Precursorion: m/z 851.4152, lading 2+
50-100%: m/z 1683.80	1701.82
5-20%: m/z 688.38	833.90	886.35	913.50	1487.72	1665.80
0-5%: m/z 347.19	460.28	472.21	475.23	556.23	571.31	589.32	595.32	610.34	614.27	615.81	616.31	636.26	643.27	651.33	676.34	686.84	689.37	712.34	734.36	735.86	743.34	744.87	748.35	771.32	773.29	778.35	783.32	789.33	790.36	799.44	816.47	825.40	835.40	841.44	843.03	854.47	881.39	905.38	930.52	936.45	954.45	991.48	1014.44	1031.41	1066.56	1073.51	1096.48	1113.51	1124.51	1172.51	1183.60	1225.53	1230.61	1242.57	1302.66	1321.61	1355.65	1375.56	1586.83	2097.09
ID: no reliable match

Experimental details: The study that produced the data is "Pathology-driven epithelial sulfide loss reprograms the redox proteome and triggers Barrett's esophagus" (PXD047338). The biological source of the sample is Homo sapiens. Sample details: material: esophageal biopsy. Digestion enzyme: trypsin. Instrument for these spectra: timsTOF Pro 2.